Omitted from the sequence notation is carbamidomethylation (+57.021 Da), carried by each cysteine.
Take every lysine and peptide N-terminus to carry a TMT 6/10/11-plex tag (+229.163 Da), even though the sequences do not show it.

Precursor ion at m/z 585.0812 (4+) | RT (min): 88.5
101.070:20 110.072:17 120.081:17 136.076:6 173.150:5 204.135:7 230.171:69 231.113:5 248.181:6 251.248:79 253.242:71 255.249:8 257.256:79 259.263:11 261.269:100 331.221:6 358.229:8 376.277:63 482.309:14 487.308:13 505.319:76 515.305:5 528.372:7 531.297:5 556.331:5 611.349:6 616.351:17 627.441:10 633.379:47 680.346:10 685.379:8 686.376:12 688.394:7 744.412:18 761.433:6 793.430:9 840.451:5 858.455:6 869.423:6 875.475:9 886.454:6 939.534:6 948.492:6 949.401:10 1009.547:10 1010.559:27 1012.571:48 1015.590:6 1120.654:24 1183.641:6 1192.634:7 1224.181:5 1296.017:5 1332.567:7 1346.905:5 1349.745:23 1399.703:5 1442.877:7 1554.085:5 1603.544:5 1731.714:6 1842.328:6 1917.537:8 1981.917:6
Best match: EKEFQTQLNQQEK
P(correct): 99%
Other contenders: none in contention
Mods: only the fixed ones; Theoretical neutral mass: 2336.2945 Da; Precursor error: +0.5 ppm; Bond coverage: 8 of 12; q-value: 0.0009; Organism: Mytilus galloprovincialis; Residues the ladder does not order: E1-Q5
Marked peaks: 505.32 -> y2, 230.17 -> tag ion, 376.28 -> y1, 633.38 -> y3, 1120.65 -> b5, 1349.75 -> b7, 101.07 -> imm. Q, 744.41 -> y4-NH3, 120.08 -> imm. F, 616.35 -> y3-NH3, 487.31 -> y2-H2O, 875.48 -> y5, 858.46 -> y5-NH3, 331.22 -> a1, 761.43 -> y4, 611.35 -> b6^2+

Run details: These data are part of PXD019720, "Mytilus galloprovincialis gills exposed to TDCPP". Sample from Mytilus galloprovincialis. Sample conditions: run type: fraction series; material: gills; mixed conditions: control, solvent control (acetone) and TDCPP 10 µg/L at 7 and 28 days; extract: high pH reversed-phase peptide fraction; fraction: fraction 4. Proteolysis was carried out with trypsin. Instrument for these spectra: LTQ Orbitrap Elite.